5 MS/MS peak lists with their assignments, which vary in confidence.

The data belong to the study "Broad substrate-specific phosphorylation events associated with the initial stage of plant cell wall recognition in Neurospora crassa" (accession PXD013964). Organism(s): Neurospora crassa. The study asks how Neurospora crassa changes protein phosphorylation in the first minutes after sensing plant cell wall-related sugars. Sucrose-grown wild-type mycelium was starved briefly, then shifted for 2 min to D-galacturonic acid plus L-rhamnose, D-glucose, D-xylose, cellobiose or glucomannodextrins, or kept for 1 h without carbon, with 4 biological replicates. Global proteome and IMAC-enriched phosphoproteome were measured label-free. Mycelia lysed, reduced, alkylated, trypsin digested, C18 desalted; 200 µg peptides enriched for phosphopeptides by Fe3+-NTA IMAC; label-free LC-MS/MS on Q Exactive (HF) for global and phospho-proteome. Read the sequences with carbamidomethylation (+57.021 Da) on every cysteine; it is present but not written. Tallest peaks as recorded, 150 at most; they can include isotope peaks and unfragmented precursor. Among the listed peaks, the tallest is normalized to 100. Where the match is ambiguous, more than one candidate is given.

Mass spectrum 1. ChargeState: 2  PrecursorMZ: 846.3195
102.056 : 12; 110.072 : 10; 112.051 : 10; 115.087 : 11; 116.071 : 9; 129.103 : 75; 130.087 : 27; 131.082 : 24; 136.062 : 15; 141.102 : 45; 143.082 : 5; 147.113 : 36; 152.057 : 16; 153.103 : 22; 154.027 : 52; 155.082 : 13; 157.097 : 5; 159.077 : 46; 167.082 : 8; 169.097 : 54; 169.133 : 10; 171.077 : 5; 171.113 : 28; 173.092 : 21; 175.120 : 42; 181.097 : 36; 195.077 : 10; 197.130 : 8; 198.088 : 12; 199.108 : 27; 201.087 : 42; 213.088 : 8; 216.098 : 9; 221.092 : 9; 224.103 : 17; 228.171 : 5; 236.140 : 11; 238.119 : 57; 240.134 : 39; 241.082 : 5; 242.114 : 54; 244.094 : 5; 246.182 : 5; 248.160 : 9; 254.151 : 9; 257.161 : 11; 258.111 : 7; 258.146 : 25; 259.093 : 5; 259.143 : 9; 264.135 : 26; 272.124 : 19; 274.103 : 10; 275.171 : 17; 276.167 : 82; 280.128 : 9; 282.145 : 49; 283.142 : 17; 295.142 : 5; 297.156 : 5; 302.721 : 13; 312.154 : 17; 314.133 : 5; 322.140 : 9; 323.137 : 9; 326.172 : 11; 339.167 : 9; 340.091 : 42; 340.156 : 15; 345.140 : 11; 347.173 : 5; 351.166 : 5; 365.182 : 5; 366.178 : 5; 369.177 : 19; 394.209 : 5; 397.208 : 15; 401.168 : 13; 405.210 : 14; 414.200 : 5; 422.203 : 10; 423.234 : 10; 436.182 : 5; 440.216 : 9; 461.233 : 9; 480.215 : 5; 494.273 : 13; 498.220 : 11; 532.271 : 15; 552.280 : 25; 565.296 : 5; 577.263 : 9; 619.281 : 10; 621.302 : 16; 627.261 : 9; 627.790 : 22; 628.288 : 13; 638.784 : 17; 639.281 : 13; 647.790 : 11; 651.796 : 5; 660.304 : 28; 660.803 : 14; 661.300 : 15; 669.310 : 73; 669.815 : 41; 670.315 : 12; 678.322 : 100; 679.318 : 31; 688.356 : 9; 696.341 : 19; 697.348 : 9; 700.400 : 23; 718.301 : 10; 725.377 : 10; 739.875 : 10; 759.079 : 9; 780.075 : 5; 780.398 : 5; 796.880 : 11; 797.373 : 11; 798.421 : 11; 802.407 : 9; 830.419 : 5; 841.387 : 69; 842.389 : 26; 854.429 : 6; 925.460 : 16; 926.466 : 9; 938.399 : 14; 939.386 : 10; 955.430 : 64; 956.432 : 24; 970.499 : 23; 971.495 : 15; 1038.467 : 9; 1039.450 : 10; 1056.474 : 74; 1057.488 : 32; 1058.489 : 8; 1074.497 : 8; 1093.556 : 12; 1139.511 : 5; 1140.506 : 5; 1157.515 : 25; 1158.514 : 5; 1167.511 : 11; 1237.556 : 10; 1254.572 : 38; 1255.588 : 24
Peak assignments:
y6-H3PO4: 678.322
y2: 276.167
y9-H3PO4: 1056.474
y7-H3PO4: 841.387
y8-H3PO4: 955.430
b3-H3PO4: 242.114
b2: 159.077
b3: 340.091
y1: 175.120
y11-H3PO4: 1254.572
y9-H3PO4 M+1: 1057.488
y6-H3PO4 M+1: 679.318
y7-H3PO4 M+1: 842.389
y4: 552.280
y10-H3PO4: 1157.515
a2: 131.082
y11-H3PO4 M+1: 1255.588
y8-H3PO4 M+1: 956.432
y11-H3PO4 2+: 627.790
y5-H3PO4: 621.302
y3: 405.210
y11-H3PO4 2+ M+1: 628.288
imm(E): 102.056
y12-H3PO4 2+: 718.301
PTTNY internal: 577.263
b5-H3PO4: 440.216
y2-NH3: 259.143
b4-H3PO4: 339.167
y9-H3PO4 M+2: 1058.489
y10-H3PO4 M+1: 1158.514
PTTN internal: 414.200
TNYG internal: 436.182
TTNY internal: 480.215
Possible identities:
1. SAT[Phospho]PTTNYGS[Phospho]FETR [95%]
Modified residues: phosphorylation on T3 and phosphorylation on S10
Elemental formula: C65H100N18O31P2
Matched intensity: 35%

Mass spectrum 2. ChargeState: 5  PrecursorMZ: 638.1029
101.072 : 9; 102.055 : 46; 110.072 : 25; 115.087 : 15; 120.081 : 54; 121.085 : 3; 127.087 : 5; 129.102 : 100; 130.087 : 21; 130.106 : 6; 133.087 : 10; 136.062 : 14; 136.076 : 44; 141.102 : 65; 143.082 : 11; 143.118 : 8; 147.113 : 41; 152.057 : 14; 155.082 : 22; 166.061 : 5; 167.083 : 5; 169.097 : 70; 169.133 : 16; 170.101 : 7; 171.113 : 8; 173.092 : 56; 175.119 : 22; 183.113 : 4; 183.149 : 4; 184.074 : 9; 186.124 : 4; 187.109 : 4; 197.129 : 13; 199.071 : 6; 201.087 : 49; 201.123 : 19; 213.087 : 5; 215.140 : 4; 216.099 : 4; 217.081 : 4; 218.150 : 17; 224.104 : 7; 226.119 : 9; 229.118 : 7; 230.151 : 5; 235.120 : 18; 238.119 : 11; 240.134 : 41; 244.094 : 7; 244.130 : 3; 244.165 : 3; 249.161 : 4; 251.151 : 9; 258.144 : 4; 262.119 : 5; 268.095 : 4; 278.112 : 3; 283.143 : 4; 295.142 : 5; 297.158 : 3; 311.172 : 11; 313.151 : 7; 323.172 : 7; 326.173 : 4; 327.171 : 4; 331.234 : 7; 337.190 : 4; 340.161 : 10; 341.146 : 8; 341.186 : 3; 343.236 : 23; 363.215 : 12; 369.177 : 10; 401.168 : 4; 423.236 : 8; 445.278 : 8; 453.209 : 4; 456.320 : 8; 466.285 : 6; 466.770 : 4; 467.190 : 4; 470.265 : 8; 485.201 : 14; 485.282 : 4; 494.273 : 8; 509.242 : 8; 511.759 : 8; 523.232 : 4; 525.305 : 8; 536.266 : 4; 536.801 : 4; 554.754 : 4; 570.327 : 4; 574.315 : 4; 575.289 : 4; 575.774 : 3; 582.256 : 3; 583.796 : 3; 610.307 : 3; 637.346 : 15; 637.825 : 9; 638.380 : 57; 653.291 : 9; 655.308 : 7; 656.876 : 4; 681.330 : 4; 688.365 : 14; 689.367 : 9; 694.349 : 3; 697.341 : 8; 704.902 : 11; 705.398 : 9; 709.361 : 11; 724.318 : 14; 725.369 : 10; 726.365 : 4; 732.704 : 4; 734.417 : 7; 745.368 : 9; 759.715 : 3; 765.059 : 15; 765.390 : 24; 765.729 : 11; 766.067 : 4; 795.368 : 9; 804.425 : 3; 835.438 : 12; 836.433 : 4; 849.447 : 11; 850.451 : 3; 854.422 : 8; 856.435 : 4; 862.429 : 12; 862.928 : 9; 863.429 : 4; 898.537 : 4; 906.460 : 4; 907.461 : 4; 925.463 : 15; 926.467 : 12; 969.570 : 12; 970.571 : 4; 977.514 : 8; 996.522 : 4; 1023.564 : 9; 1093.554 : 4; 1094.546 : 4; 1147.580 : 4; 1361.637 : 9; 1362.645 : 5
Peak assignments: nothing assigned
Possible identities: no confident match

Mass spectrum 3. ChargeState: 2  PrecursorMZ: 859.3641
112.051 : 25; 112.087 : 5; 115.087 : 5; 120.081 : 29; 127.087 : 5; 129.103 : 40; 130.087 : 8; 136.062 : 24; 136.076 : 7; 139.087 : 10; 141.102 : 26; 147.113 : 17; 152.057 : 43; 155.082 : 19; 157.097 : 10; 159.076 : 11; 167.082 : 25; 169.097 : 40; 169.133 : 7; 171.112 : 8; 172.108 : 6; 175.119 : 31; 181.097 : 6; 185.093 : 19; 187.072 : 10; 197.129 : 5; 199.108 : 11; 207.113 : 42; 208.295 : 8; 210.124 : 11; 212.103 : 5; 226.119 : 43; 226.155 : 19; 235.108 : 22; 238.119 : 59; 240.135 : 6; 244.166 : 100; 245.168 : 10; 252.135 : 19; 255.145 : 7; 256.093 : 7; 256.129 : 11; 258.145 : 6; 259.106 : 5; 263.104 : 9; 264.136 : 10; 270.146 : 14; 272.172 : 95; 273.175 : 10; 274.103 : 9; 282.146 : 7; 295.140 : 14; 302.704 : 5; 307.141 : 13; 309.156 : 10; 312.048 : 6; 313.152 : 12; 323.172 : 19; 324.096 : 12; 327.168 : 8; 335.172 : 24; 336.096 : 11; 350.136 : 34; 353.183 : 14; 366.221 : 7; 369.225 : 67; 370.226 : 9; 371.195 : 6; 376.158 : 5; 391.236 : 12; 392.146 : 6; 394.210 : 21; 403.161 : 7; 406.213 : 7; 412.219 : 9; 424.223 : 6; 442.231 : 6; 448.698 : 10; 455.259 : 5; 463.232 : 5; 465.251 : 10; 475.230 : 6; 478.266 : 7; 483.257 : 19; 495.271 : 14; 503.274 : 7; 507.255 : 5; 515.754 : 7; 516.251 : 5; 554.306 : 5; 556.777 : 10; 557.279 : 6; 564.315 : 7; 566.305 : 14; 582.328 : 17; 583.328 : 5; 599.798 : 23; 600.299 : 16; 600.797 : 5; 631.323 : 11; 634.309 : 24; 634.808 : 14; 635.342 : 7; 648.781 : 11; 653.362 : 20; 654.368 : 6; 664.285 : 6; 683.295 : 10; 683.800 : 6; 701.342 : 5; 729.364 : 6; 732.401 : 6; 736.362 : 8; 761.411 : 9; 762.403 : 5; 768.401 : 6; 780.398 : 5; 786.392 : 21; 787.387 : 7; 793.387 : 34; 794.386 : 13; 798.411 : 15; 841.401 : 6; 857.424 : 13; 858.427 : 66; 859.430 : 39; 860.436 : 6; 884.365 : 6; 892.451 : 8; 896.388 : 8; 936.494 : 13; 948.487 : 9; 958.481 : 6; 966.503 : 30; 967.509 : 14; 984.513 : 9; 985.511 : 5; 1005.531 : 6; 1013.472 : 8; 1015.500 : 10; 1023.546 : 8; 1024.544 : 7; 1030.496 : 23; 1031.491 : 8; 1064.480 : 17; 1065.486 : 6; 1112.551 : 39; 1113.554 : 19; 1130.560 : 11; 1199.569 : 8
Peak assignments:
y2: 272.172
y3: 369.225
ASP-H2O internal: 238.119
a2: 207.113
y12-H3PO4: 1112.551
b3: 350.136
y1: 175.119
imm(F): 120.081
b2: 235.108
y8-H3PO4: 786.392
y12-H3PO4 M+1: 1113.554
y5-H3PO4: 495.271
y6-H3PO4: 566.305
y9-H3PO4: 857.424
ASPG internal: 313.152
ASP internal: 256.129
y2 M+1: 273.175
y11-H3PO4: 1015.500
y12-H3PO4 2+: 556.777
y3 M+1: 370.226
DAS internal: 274.103
PGTA internal: 327.168
b4-H2O: 403.161
imm(Y): 136.076
y8-H3PO4 M+1: 787.387
DAS-H2O internal: 256.093
y2-NH3: 255.145
y8: 884.365
y10-H3PO4: 958.481
y12-H3PO4 2+ M+1: 557.279
y7-H3PO4: 729.364
y6: 664.285
imm(R-NH3): 112.087
Possible identities:
1. SFDASPGTAGYAGS[Phospho]PPR [99%]
Modified residues: phosphorylation on S14
Elemental formula: C71H105N20O28P
Matched intensity: 29%

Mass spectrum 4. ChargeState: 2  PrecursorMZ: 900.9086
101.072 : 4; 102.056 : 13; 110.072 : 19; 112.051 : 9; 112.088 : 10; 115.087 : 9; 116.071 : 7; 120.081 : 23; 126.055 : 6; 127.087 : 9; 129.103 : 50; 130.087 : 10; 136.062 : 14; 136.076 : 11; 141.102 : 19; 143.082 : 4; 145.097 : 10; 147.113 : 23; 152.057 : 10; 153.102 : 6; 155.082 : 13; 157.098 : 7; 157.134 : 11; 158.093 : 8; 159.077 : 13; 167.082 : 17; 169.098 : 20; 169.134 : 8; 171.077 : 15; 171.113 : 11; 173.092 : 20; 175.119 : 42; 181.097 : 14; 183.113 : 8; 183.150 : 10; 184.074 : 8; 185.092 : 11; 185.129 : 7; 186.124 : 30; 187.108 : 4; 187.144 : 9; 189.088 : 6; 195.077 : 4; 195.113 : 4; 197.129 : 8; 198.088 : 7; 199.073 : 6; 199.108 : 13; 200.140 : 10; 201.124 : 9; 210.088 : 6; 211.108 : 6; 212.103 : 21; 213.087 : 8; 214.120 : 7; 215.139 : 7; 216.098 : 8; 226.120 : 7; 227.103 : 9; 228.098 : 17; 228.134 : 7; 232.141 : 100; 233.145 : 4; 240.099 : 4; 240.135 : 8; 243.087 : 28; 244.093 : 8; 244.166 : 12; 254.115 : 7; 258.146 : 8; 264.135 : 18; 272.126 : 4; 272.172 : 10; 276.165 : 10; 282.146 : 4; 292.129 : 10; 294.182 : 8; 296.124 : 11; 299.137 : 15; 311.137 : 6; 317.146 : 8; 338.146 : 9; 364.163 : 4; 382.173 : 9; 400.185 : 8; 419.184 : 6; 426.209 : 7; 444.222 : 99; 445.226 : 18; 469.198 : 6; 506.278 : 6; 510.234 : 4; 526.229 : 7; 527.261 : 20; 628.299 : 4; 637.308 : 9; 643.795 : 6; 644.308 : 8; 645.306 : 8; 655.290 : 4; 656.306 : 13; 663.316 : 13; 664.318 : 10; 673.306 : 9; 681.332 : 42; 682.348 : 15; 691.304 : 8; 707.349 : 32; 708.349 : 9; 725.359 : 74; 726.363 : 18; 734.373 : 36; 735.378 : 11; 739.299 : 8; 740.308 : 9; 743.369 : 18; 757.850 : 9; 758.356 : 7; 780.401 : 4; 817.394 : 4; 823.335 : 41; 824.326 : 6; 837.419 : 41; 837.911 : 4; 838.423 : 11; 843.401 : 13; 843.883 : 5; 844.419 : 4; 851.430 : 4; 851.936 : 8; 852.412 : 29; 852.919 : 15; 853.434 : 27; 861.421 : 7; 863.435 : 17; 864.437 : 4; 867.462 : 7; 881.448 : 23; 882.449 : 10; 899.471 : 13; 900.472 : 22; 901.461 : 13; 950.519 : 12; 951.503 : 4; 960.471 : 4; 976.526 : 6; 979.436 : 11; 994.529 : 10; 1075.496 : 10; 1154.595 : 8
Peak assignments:
y2: 232.141
y4: 444.222
y7-H3PO4: 725.359
y1: 175.119
y7: 823.335
y9-H3PO4: 881.448
imm(F): 120.081
b3-H2O: 212.103
y5-H3PO4: 527.261
b2: 173.092
y7-H3PO4 M+1: 726.363
y4 M+1: 445.226
b4-H2O: 299.137
b2-H2O: 155.082
y10-H3PO4: 994.529
SGF internal: 292.129
a2: 145.097
imm(R-NH3): 112.088
y9-H3PO4 M+1: 882.449
b8-H2O: 691.304
y1-NH3: 158.093
b5-H2O: 400.185
b4: 317.146
y4-H2O: 426.209
y7 M+1: 824.326
y2 M+1: 233.145
b11-H2O: 960.471
Possible identities:
1. ATGSTSGFLGVPTT[Phospho]PDGR [95%]
Modified residues: phosphorylation on T14
Elemental formula: C73H118N21O30P
Matched intensity: 32%

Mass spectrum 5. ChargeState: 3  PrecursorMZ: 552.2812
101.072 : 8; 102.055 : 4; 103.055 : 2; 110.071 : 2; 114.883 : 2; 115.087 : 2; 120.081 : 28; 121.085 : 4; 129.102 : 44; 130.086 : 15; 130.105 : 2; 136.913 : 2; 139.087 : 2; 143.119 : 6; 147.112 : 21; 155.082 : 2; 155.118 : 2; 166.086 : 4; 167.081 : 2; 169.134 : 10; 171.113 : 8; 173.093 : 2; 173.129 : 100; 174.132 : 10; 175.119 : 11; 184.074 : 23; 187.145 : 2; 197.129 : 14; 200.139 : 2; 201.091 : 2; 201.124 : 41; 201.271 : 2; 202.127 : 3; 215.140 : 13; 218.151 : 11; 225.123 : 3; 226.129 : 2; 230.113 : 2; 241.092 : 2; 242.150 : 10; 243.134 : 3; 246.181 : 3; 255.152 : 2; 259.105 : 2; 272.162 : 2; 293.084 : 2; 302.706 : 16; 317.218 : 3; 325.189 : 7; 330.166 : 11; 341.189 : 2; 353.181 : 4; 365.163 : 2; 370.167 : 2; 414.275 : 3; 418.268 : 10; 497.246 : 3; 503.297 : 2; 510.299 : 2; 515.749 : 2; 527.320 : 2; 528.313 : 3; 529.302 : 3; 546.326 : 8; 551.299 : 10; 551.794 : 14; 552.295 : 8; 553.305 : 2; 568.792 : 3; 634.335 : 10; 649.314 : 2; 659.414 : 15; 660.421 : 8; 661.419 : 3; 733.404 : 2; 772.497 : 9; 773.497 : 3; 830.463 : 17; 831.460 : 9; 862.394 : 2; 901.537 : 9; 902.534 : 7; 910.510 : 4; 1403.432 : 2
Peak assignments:
y1-H2O: 129.102
y2-NH3: 201.124
imm(F): 120.081
y1: 147.112
y1-NH3: 130.086
y2: 218.151
y5-H3PO4 2+: 242.150
b2: 171.113
a2: 143.119
y9-H3PO4: 910.510
imm(F) M+1: 121.085
y4: 414.275
y2-NH3 M+1: 202.127
y10 2+: 568.792
y3: 317.218
y2-H2O: 200.139
PSR internal: 341.189
GNS internal: 259.105
y1-H2O M+1: 130.105
GNS-H2O internal: 241.092
Possible identities:
1. LGNSFKPSRSS[Phospho]PVAK [65%]
2. LGNSFKPSRS[Phospho]SPVAK [15%]
3. LGNSFKPS[Phospho]RSSPVAK [15%]
The fragments leave the site open.